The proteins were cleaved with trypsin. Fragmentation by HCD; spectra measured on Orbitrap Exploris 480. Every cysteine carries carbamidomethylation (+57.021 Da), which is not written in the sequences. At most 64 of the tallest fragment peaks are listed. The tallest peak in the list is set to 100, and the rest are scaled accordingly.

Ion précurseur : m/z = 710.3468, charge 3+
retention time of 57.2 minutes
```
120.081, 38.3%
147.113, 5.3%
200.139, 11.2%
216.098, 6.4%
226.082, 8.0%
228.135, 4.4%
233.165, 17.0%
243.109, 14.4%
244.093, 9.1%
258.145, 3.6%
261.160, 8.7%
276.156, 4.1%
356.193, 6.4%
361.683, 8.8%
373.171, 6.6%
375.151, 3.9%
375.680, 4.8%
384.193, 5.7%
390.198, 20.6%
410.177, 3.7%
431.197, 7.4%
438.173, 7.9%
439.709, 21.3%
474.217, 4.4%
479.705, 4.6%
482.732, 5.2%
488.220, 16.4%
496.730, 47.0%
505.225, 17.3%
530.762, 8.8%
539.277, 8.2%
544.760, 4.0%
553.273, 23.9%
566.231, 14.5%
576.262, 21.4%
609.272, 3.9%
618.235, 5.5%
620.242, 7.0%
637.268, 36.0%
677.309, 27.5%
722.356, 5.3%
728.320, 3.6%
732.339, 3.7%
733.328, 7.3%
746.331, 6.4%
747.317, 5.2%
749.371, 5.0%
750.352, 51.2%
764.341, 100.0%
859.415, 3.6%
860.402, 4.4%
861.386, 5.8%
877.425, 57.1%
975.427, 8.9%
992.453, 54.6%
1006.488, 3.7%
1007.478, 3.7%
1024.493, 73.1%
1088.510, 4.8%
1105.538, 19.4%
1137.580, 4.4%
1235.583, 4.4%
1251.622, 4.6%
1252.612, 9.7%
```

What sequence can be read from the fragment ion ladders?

The 3+ precursor ion, m/z 710.3468, has neutral mass 2128.019 Da.

y ions read from the C-terminal end; the starting point is water plus a proton (19.018):
y1 147.113: +128.095 = K
y2 276.156: +129.043 = E
y3 390.198: +114.042 = N
y4 505.225: +115.027 = D
y5 576.262: +71.037 = A
y6 677.309: +101.047 = T
y7 764.341: +87.032 = S
y8 877.425: +113.084 = L/I
y9 1024.493: +147.068 = F
y10 1137.580: +113.087 = L/I
y11 1251.622: +114.042 = N
Gap from the last y ion to MH+: 877.40 = an unassigned stretch

The b-ion series, read from the N-terminus, with a start of 1.007 (one proton):
b2 244.093: +243.086 = a gap that fits D + Q, or E + N, or G + W (order open)
b4 438.173: +194.080 = a gap that fits G + H (order open)
b5 566.231: +128.058 = Q
b6 637.268: +71.037 = A
b7 750.352: +113.084 = L/I
b9 992.453: +242.101 = a gap that fits N + Q (order open)
b10 1105.538: +113.085 = L/I
b11 1252.612: +147.074 = F

The complement of y 1251.622 lies 128.06 from b 750.352: Q

What the steps support is <gap 243.086><gap 194.080>QALQNLFLSTADNEK; they leave the rest open. I and L are not distinguished.

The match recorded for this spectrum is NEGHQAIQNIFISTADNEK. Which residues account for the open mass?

243.086 = NE (calculated 243.086)
194.080 = GH (calculated 194.080)
The whole peptide comes to 2128.019 Da, against 2128.019 measured.

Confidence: 0.99
Explained peaks:
- 147.113: y1
- 276.156: y2
- 390.198: y3
- 505.225: y4
- 576.262: y5
- 677.309: y6
- 764.341: y7
- 877.425: y8
- 1024.493: y9
- 1137.580: y10
- 1251.622: y11
- 244.093: b2
- 438.173: b4
- 566.231: b5
- 637.268: b6
- 750.352: b7
- 375.680: b7^2
- 439.709: b8^2
- 992.453: b9
- 496.730: b9^2
- 1105.538: b10
- 553.273: b10^2
- 1252.612: b11
- 258.145: y2-H2O
- 373.171: y3-NH3
- 746.331: y7-H2O
- 747.317: y7-NH3
- 859.415: y8-H2O
- 1006.488: y9-H2O
- 226.082: b2-H2O
- 620.242: b6-NH3
- 732.339: b7-H2O
- 733.328: b7-NH3
- 860.402: b8-H2O
- 861.386: b8-NH3
- 431.197: b8-NH3^2
- 975.427: b9-NH3
- 488.220: b9-NH3^2
- 1088.510: b10-NH3
- 544.760: b10-NH3^2
- 1235.583: b11-NH3
- 216.098: a2
- 410.177: a4
- 609.272: a6
- 722.356: a7
- 200.139: int NI-CO
- 228.135: int NI
- 233.165: int IF-CO
- 243.109: int QN
- 261.160: int IF
- 356.193: int IQN
- 375.151: int STAD
- 120.081: imm F